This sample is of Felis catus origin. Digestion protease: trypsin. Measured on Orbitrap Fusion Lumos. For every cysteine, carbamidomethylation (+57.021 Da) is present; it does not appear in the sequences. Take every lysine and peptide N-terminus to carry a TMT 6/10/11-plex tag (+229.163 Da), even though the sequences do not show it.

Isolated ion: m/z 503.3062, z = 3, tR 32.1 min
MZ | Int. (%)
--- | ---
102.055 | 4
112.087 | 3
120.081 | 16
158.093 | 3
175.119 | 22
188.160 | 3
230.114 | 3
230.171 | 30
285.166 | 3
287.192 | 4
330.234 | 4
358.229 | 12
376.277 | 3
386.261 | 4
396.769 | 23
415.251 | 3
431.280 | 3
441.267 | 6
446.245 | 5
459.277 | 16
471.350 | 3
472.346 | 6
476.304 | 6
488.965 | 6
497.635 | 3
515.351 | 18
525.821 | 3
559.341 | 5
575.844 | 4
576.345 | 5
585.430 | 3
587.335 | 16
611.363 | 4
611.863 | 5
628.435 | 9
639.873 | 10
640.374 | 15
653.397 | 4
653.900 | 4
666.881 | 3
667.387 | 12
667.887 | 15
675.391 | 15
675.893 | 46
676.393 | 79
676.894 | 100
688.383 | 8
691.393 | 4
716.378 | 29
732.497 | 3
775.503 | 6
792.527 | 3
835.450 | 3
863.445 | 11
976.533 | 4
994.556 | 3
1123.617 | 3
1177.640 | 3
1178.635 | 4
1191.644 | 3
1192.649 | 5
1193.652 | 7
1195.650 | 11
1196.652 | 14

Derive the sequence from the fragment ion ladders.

The neutral mass of the precursor (m/z 503.3062, 3+) is 1506.897 Da.

Stepping through the b ions from the N-terminus, beginning from a proton (1.007):
b1 287.192: +286.185 = G with the terminal +229.16
b2 358.229: +71.037 = A
b3 459.277: +101.048 = T
b4 587.335: +128.058 = Q
b5 716.378: +129.043 = E
b6 863.445: +147.067 = F
b7 976.533: +113.088 = L/I
Interval from the last b ion to the full peptide (MH+ less H2O): 513.36 = a gap (could be K(+229.16) + R, in either order)

Combined: GATQEFL[513.36]. These steps give only the mass of each gap. Read L as L or I.

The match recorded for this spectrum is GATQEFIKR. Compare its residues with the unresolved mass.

Gap 513.36 -> K(tmt)R (513.359)
The whole peptide comes to 1506.892 Da, against 1506.897 measured.

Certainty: 99%
Fragment annotation:
102.055: immonium E
112.087: immonium R-NH3
120.081: immonium F
158.093: y1-NH3
175.119: y1
230.171: tag ion
287.192: b1
330.234: a2
358.229: b2
396.769: y4(2+)
431.280: a3
441.267: b3-H2O
459.277: b3
497.635: p-NH3(3+)
515.351: y2-NH3
559.341: a4
575.844: y7(2+)
576.345: y7(2+) isotope
587.335: b4
611.363: y8(2+)
611.863: y8(2+) isotope
628.435: y3-NH3
688.383: a5
716.378: b5
775.503: y4-NH3
792.527: y4
835.450: a6
863.445: b6
976.533: b7